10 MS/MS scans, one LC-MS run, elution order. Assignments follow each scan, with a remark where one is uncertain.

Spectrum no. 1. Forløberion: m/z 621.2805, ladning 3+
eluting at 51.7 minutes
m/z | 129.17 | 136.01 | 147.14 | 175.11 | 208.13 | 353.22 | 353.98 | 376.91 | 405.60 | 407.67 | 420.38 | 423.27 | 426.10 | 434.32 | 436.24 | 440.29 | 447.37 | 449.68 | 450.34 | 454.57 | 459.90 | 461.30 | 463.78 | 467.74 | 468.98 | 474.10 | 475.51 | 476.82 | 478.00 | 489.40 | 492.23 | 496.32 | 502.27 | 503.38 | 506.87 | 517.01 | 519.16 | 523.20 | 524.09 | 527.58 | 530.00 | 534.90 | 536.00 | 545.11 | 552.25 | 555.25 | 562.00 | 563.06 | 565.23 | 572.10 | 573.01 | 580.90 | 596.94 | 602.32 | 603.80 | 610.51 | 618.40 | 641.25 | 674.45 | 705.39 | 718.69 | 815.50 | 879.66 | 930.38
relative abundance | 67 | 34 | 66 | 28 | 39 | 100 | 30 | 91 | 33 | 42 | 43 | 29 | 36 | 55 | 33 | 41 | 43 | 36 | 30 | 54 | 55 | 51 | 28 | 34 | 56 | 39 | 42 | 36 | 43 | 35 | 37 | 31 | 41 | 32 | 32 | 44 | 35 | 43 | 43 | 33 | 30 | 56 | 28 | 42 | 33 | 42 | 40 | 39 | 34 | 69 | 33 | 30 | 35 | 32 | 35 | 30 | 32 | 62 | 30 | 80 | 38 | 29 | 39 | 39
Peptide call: RLSTSSS[Phospho]PSSSPM[Oxidation]SAQR - 0.45; RLSTSS[Phospho]SPSSSPM[Oxidation]SAQR - 0.20; RLSTSSSPSSS[Phospho]PM[Oxidation]SAQR - 0.10
The site of the modification is ambiguous.
Peak identities for the first candidate: 705.39 [y6], 129.17 [a1], 461.30 [y4], 492.23 [b9++], 175.11 [y1]

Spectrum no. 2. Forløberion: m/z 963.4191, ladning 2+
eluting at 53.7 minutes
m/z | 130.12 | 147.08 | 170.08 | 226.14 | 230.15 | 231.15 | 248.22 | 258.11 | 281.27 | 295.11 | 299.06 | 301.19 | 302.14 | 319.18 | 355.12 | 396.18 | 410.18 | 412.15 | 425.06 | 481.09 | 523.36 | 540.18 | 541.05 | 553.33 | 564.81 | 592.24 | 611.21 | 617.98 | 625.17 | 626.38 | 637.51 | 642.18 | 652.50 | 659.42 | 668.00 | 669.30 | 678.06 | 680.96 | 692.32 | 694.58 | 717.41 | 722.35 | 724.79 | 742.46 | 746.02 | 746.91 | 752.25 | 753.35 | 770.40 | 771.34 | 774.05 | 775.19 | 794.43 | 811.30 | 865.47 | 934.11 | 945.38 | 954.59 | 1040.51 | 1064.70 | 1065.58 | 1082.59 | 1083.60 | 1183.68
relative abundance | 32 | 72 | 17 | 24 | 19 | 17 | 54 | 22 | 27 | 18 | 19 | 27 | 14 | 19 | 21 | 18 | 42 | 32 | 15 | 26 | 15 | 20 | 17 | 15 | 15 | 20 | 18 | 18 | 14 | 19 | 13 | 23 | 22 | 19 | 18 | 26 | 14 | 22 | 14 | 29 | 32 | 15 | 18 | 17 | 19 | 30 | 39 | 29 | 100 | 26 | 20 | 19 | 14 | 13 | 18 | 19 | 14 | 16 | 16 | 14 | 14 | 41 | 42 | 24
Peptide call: KPENAETPSQTS[Phospho]QEATQ - 0.95
Peak identities: 770.40 [b7], 147.08 [y1], 248.22 [y2], 1082.59 [b10], 301.19 [y3-H2O], 771.34 [b7 isotope], 669.30 [b6], 226.14 [b2], 1183.68 [b11], 355.12 [b3], 540.18 [b5], 319.18 [y3], 230.15 [y2-H2O], 742.46 [a7], 523.36 [b5-NH3]

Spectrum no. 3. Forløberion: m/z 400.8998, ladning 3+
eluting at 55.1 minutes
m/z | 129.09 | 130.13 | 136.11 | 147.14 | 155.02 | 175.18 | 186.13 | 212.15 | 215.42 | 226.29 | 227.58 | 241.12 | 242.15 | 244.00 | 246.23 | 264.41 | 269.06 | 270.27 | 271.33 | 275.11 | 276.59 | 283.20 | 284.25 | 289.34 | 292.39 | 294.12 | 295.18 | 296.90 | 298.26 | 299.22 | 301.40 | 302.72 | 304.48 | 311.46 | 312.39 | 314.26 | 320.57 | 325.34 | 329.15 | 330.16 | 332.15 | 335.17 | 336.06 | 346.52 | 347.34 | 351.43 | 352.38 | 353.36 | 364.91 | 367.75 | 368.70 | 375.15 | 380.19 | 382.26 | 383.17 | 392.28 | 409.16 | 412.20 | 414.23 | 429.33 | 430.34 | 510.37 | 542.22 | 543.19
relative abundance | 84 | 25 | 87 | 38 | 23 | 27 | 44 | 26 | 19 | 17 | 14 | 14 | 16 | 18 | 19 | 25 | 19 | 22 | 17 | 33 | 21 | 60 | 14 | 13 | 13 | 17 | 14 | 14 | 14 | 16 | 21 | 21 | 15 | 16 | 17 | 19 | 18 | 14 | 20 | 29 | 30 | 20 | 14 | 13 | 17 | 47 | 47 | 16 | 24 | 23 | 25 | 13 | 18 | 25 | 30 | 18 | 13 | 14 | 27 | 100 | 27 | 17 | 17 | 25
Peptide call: IQGPNYVPGKK - 0.85
Peak identities: 429.33 [y4], 136.11 [Y immonium], 129.09 [y1-H2O], 147.14 [y1], 275.11 [y2], 332.15 [y3], 430.34 [y4 isotope], 510.37 [b5], 242.15 [b2], 299.22 [b3]

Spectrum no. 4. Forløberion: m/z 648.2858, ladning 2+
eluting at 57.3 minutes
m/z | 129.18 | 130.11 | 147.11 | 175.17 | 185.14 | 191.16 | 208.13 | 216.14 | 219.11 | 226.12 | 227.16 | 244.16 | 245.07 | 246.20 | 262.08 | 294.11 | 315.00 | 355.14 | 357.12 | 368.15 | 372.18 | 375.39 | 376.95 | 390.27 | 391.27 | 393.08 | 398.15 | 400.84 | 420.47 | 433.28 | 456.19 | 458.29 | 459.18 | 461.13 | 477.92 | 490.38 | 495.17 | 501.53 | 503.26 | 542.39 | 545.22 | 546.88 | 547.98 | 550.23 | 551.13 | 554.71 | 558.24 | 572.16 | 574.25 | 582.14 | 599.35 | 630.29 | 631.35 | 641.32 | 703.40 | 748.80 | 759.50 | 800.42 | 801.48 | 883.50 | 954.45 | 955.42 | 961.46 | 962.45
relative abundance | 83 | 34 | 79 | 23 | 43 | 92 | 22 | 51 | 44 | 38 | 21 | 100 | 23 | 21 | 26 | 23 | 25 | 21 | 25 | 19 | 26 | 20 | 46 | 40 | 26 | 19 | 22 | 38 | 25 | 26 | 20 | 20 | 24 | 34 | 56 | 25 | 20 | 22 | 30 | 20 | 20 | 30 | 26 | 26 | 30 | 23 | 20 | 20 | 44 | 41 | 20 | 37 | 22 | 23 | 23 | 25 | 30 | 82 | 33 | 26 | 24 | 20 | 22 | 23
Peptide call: NEAT[Phospho]PEAEQVK - 0.99
Peak identities: 244.16 [b2], 129.18 [y1-H2O], 800.42 [y7], 147.11 [y1], 477.92 [y9-H3PO4++], 216.14 [a2], 574.25 [y5], 226.12 [b2-H2O], 400.84 [y7++], 801.48 [y7 isotope], 503.26 [y4], 883.50 [y8-H3PO4], 315.00 [b3], 954.45 [y9-H3PO4], 703.40 [y6], 398.15 [b4-H3PO4], 246.20 [y2], 495.17 [b5-H3PO4], 542.39 [y10-H3PO4++], 599.35 [p-H3PO4++]

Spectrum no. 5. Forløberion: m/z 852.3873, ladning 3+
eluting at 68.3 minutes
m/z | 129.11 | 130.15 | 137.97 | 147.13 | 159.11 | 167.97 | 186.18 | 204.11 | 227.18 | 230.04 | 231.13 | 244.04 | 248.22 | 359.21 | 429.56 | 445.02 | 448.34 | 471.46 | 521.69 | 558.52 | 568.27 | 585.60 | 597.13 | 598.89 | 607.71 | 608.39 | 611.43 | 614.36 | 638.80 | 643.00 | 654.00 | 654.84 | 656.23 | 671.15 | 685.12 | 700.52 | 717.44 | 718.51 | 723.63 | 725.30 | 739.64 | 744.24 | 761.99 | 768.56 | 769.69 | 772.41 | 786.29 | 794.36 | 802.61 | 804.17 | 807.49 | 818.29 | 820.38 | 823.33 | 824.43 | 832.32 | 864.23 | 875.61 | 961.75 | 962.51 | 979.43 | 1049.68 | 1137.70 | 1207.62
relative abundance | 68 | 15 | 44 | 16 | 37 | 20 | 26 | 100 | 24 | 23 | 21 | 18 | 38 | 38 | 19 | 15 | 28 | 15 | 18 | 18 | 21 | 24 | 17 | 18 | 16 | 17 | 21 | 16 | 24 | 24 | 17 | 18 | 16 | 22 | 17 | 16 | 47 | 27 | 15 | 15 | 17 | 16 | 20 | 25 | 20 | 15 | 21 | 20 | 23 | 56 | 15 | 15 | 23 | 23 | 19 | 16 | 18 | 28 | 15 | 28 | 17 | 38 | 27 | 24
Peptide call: DGKKS[Phospho]NLSS[Phospho]PSSASSSASPATTVTK - 0.45; DGKKS[Phospho]NLS[Phospho]SPSSASSSASPATTVTK - 0.15; DGKKSNLS[Phospho]S[Phospho]PSSASSSASPATTVTK - 0.10; DGKKS[Phospho]NLSSPSS[Phospho]ASSSASPATTVTK - 0.10
The site of the modification is ambiguous.
Peak identities for the first candidate: 129.11 [y1-H2O], 804.17 [b24+++], 717.44 [y7], 359.21 [y7++], 1049.68 [y11], 248.22 [y2], 875.61 [y9], 962.51 [y10], 448.34 [y4], 718.51 [y7 isotope], 1207.62 [y13], 823.33 [b7 or y17++], 568.27 [a5], 979.43 [b9-H3PO4], 147.13 [y1]

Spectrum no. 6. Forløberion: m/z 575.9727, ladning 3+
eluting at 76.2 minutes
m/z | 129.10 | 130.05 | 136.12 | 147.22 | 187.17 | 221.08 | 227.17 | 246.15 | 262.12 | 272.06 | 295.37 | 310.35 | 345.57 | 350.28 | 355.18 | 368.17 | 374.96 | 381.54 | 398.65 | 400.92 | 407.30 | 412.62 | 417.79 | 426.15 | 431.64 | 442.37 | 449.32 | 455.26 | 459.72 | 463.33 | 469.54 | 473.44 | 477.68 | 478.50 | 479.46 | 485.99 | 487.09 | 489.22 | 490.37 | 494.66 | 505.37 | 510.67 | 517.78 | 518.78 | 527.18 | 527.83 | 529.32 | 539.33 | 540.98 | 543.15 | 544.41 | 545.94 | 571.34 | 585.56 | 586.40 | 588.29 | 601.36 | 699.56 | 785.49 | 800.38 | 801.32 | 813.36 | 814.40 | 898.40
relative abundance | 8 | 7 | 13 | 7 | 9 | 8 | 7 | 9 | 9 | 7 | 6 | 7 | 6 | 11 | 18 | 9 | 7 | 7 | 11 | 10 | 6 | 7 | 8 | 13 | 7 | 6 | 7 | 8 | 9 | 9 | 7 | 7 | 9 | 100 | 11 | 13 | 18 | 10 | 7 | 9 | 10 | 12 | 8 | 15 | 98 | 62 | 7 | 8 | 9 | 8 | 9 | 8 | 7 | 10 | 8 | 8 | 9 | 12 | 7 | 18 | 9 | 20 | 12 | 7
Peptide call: SRINNNNLPDVNIDK - 0.99
Peak identities: 813.36 [b7], 800.38 [y7], 814.40 [b7 isotope], 350.28 [b6++], 505.37 [y9-H2O++], 400.92 [y7++], 489.22 [y4], 801.32 [y7 isotope], 262.12 [y2], 588.29 [y5], 129.10 [y1-H2O], 147.22 [y1], 407.30 [b7++]

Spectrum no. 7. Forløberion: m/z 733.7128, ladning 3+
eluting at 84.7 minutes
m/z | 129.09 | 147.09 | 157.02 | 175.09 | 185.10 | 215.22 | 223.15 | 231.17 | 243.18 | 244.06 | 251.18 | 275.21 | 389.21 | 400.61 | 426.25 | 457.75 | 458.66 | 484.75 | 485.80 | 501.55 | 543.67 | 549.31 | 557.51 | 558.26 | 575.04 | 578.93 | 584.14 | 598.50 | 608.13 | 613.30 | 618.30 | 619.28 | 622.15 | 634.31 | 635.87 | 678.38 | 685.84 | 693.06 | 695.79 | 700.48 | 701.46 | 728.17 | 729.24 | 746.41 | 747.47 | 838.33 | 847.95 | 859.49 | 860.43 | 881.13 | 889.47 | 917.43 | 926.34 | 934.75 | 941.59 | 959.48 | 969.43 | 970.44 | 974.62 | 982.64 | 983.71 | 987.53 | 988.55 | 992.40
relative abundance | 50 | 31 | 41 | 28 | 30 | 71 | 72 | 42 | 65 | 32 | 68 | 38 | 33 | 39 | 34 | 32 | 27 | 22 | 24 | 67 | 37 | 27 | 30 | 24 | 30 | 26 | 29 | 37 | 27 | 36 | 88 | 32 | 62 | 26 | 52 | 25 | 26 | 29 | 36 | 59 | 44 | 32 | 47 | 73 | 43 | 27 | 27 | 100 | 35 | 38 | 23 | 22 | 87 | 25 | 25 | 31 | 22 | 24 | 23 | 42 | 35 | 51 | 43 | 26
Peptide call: HLIRNPS[Phospho]NSLQLQGGDITR - 0.90; HLIRNPSNS[Phospho]LQLQGGDITR - 0.05
The site of the modification is ambiguous.
Peak identities for the first candidate: 859.49 [y8], 618.30 [y6], 746.41 [y7], 223.15 [a2], 251.18 [b2], 501.55 [b9-H3PO4++], 622.15 [b11-H3PO4++], 987.53 [y9], 747.47 [y7 isotope], 860.43 [y8 isotope], 389.21 [y3], 457.75 [b8-H3PO4++], 619.28 [y6 isotope], 175.09 [y1], 634.31 [b5], 685.84 [y13-H3PO4++], 678.38 [b12-H3PO4++]

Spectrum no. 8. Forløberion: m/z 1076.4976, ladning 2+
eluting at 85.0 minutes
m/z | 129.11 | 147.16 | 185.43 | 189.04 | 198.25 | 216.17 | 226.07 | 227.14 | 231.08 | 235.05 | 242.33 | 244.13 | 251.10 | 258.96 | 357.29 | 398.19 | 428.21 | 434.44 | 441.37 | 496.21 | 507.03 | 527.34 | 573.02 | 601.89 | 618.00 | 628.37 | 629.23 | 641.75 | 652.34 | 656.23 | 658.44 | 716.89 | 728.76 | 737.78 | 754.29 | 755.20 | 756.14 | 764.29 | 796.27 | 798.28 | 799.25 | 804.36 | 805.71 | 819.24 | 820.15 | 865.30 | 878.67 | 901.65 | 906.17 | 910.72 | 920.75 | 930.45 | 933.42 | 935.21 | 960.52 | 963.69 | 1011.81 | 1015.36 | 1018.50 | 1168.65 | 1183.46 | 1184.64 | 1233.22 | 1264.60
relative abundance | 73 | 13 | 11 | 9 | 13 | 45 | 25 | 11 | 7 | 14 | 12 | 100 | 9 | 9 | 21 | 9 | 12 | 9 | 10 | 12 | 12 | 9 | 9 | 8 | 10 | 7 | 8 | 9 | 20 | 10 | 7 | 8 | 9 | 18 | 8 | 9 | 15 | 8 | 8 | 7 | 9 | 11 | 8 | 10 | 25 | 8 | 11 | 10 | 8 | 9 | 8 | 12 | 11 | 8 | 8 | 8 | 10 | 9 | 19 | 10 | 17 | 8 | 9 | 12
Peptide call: EASKPDVS[Phospho]DEQTEEVALPK - 0.45; EASKPDVSDEQT[Phospho]EEVALPK - 0.30; EAS[Phospho]KPDVSDEQTEEVALPK - 0.20
The site of the modification is ambiguous.
Peak identities for the first candidate: 244.13 [y2], 129.11 [y1-H2O], 226.07 [y2-H2O], 820.15 [y15-H3PO4++ or y14++], 357.29 [y3], 147.16 [y1], 428.21 [y4], 496.21 [b5-NH3], 656.23 [y6], 1168.65 [b11-H3PO4], 527.34 [y5], 398.19 [b4-H2O], 796.27 [b8-H3PO4], 906.17 [b17-H3PO4++], 764.29 [b14-H3PO4++], 628.37 [b6]

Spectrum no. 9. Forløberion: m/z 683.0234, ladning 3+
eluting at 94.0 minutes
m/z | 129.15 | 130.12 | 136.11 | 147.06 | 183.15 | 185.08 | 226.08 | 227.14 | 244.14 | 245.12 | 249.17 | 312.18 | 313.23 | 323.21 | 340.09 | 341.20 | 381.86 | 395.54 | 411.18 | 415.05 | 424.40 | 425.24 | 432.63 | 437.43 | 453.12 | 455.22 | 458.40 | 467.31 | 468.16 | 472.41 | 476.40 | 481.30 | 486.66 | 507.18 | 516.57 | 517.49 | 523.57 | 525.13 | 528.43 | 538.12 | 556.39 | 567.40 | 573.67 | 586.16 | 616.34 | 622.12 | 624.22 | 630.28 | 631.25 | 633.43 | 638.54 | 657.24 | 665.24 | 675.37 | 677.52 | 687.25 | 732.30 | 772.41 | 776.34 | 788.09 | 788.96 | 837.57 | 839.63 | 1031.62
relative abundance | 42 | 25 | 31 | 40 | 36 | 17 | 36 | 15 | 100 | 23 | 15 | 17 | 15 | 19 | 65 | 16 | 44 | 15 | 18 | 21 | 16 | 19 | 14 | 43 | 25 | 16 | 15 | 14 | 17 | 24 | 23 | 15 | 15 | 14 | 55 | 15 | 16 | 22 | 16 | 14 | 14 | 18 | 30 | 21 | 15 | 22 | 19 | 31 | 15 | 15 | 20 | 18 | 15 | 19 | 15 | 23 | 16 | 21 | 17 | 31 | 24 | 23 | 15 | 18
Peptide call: RRS[Phospho]FYTASPLLSSGSIPK - 0.30; RRSFYT[Phospho]ASPLLSSGSIPK - 0.25; RRSFYTAS[Phospho]PLLSSGSIPK - 0.20; RRSFY[Phospho]TASPLLSSGSIPK - 0.20
The site of the modification is ambiguous.
Peak identities for the first candidate: 244.14 [y2], 516.57 [b13+++], 129.15 [a1 or y1-H2O], 147.06 [y1], 226.08 [y2-H2O], 136.11 [Y immonium], 630.28 [b10++], 788.09 [y8], 573.67 [b9++], 476.40 [b8-H3PO4++], 525.13 [b8++ or b9-H3PO4++], 675.37 [y7], 657.24 [y7-H2O]

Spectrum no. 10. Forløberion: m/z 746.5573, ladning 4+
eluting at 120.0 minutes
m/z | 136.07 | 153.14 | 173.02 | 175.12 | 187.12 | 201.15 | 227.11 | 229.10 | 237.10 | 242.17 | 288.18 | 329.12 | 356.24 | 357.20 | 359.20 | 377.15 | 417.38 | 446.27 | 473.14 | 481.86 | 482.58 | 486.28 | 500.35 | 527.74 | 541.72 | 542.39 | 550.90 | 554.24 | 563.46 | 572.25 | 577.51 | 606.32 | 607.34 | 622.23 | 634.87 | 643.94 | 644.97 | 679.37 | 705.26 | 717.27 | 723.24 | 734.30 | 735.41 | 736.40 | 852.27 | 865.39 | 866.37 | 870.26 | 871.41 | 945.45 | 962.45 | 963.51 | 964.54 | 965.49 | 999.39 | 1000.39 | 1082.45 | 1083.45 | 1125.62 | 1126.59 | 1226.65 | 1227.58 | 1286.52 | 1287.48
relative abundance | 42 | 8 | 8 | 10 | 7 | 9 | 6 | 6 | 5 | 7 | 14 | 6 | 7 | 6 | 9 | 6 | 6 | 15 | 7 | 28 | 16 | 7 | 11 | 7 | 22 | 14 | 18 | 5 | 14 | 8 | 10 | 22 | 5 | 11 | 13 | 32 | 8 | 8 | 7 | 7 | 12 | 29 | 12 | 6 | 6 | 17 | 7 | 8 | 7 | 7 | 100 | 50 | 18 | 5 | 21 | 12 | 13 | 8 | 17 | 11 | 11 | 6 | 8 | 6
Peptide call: [Acetyl]-S[Phospho]DEEHTFETADAGSSATYPMQC[Carbamidomethyl]SALR - 0.75; [Acetyl]-SDEEHT[Phospho]FETADAGSSATYPMQC[Carbamidomethyl]SALR - 0.20
The site of the modification is ambiguous.
Peak identities for the first candidate: 962.45 [y8], 963.51 [y8 isotope], 136.07 [Y immonium], 643.94 [b11-H3PO4++], 734.30 [y6], 481.86 [y8++], 606.32 [y5], 999.39 [b8-H3PO4], 550.90 [b9-H3PO4++], 1125.62 [b20++ or y9], 865.39 [y7], 446.27 [y4], 563.46 [y9++], 288.18 [y2], 1082.45 [y20++], 735.41 [y6 isotope], 723.24 [b6-H3PO4], 1000.39 [b8-H3PO4 isotope], 1226.65 [y10], 500.35 [b8-H3PO4++], 622.23 [b5-H3PO4], 175.12 [y1], 359.20 [y3], 679.37 [b12-H3PO4++], 1286.52 [b11-H3PO4], 866.37 [y7 isotope], 945.45 [y8-NH3], 717.27 [y6-NH3], 356.24 [b3-H3PO4], 227.11 [b2-H3PO4], 1227.58 [y10 isotope], 1287.48 [b11-H3PO4 isotope], 607.34 [y5 isotope]

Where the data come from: Material from Saccharomyces cerevisiae was analysed. Proteolysis was carried out with trypsin. The instrument in this experiment was Orbitrap Fusion Lumos. MS2 resolution: low (0.5 m/z tolerance).